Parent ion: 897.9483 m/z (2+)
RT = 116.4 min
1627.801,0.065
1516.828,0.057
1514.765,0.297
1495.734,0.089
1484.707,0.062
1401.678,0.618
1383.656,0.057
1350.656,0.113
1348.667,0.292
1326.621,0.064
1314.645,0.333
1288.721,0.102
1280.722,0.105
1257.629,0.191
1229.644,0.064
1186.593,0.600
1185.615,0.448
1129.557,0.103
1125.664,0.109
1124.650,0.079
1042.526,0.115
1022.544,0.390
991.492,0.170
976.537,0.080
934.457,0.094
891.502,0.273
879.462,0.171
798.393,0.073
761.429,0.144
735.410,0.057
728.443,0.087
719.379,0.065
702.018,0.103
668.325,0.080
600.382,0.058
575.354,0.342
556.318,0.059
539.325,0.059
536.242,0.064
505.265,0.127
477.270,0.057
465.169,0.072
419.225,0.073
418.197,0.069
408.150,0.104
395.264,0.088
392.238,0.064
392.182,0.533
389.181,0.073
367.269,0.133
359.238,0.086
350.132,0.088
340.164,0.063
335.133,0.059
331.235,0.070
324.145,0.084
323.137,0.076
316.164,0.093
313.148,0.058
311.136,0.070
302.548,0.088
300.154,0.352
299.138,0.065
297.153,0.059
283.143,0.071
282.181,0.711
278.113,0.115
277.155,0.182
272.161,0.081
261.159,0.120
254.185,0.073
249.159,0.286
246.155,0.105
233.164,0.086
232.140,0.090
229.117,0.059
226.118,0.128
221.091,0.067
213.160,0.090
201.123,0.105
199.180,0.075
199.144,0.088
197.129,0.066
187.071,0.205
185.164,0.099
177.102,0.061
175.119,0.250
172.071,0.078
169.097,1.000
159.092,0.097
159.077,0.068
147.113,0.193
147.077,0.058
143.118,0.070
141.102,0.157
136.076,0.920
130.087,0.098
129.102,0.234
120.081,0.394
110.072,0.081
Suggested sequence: GELFYYMYQQILAR
Match probability: 99%
Alternative assignments: n/a
PTMs: none; Calculated monoisotopic mass: 1793.8811 Da; Intensity explained: 26%; Bond coverage: 11 of 13; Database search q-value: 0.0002
Peak identities: {"Y immonium": 136.076, "y9": 1185.615, "F immonium": 120.081, "y8": 1022.544, "b3": 300.154, "y10": 1348.667, "y7": 891.502, "y1": 175.119, "b2": 187.071, "y2": 246.155, "y11": 1495.734, "y6": 728.443, "y3": 359.238, "a3": 272.161, "a2": 159.077, "y5": 600.382}

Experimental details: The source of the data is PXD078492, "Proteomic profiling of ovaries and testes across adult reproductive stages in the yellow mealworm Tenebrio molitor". The sample is from Tenebrio molitor. Conditions of this sample: material: ovary; time: 1 days post-eclosion. Protease used: trypsin. How were the spectra acquired? On Q Exactive HF, using HCD.